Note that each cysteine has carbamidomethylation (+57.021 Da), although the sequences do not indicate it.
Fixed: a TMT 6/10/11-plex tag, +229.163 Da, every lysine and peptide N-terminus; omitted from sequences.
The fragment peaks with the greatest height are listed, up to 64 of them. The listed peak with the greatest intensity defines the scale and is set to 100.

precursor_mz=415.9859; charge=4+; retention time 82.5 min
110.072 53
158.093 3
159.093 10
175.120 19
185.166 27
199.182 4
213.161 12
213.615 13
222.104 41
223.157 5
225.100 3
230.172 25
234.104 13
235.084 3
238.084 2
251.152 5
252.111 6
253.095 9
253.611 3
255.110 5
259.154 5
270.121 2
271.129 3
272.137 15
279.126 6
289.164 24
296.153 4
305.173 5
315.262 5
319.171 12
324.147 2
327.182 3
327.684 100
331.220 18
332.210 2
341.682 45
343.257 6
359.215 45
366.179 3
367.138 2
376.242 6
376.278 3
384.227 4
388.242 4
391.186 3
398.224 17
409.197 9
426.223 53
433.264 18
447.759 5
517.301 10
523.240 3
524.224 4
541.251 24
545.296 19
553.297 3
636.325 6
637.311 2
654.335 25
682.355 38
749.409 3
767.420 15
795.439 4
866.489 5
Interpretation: EWHLVILDHNR, probability 99%
Modified residues: only the fixed ones
Mass error: +5.8 ppm
Intensity explained: 70%
Cleavages seen: 10 of 10
Protein match: Iron-sulfur cluster binding protein (Dhaf_3260, B8G1M6)
Position in protein: 287-297
Residues whose order the peaks leave open: none
Ions assigned:
110.072 53 Imm-H
158.093 3 y1-NH3
159.093 10 Imm-W
175.120 19 y1
185.166 27 internal LV-CO
199.182 4 unknown
213.161 12 internal LV
213.615 13 y3^2
222.104 41 unknown
223.157 5 internal HL-CO
225.100 3 internal DH-CO
230.172 25 whole tag
234.104 13 unknown
235.084 3 unknown
238.084 2 unknown
251.152 5 internal HL
252.111 6 internal HN
253.095 9 internal DH
253.611 3 unknown
255.110 5 unknown
259.154 5 unknown
270.121 2 unknown
271.129 3 y4^2
272.137 15 y2-NH3
279.126 6 unknown
289.164 24 y2
296.153 4 internal WH-CO
305.173 5 unknown
315.262 5 unknown
319.171 12 unknown
324.147 2 internal WH
327.182 3 unknown
327.684 100 unknown
331.220 18 a1
332.210 2 unknown
341.682 45 b3^2
343.257 6 unknown
359.215 45 b1
366.179 3 internal LDH
367.138 2 internal DHN
376.242 6 unknown
376.278 3 unknown
384.227 4 unknown
388.242 4 unknown
391.186 3 unknown
398.224 17 b4^2
409.197 9 y3-NH3
426.223 53 y3
433.264 18 unknown
447.759 5 b5^2
517.301 10 a2
523.240 3 y4-H2O
524.224 4 y4-NH3
541.251 24 y4
545.296 19 b2
553.297 3 unknown
636.325 6 y5-H2O
637.311 2 y5-NH3
654.335 25 y5
682.355 38 b3
749.409 3 y6-H2O
767.420 15 y6
795.439 4 b4
866.489 5 y7

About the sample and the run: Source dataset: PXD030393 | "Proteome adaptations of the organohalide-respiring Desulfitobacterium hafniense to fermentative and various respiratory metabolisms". Source organism: Desulfitobacterium hafniense DCB-2. Sample conditions: strain: DCB-2; material: cells; extract: OFF-Gel peptide fraction; fraction: 07. The protein sample was treated with trypsin for digestion. The instrument was Orbitrap Fusion Lumos, and the fragmentation method was HCD.